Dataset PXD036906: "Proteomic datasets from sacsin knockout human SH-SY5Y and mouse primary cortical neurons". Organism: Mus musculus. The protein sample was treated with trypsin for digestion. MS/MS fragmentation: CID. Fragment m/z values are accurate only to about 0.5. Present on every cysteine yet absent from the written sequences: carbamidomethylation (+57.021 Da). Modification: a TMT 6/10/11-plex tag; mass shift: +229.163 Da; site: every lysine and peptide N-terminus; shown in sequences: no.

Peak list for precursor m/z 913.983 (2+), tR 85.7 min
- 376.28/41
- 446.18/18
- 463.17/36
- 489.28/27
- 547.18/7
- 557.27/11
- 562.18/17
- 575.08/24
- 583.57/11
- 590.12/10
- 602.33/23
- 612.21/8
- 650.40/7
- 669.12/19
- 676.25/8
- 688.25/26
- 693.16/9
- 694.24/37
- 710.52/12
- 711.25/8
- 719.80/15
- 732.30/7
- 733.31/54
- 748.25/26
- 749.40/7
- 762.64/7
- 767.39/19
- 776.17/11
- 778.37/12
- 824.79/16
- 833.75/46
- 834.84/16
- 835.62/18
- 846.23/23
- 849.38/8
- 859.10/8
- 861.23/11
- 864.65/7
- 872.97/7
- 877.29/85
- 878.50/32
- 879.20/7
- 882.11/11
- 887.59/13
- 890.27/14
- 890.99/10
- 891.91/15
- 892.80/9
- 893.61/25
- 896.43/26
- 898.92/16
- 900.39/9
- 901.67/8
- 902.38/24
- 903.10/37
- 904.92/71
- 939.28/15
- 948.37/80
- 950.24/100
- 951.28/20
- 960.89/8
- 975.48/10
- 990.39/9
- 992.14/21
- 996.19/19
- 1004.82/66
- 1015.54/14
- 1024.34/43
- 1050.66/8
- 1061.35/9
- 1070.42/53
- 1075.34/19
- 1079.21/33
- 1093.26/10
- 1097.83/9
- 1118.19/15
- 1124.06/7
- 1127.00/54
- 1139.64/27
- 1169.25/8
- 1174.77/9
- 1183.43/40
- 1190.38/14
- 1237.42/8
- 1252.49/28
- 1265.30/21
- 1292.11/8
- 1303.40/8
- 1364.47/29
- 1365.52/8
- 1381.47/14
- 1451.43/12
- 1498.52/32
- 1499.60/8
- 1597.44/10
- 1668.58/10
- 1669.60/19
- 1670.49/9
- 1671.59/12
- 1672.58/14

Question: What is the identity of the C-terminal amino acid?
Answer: Lysine [K].

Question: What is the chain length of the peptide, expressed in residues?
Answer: Number of residues: 11.

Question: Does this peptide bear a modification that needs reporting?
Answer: Nope.

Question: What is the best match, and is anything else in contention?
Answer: SEELFDEWVSK
Reliability: 0.99

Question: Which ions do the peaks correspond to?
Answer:
m/z 950.24: b6
m/z 877.29: y5
m/z 904.92: parent-H2O^2+
m/z 376.28: y1
m/z 463.17: y2
m/z 1079.21: b7
m/z 1364.47: b9
m/z 1252.49: y8
m/z 688.25: b4
m/z 748.25: y4
m/z 575.08: b3
m/z 1265.30: b8
m/z 951.28: b6 isotope
m/z 446.18: b2 or y2-NH3
m/z 562.18: y3
m/z 1381.47: y9
m/z 1451.43: b10
m/z 1061.35: b7-H2O
m/z 1237.42: a8
m/z 1365.52: b9 isotope
m/z 749.40: y4 isotope
m/z 547.18: a3

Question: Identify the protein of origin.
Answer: Oxysterol-binding protein-related protein 3 (Osbpl3, Q9DBS9), residues 129 to 139 (not unique: other genes encoding it, 1).

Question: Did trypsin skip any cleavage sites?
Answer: Missed sites: 0.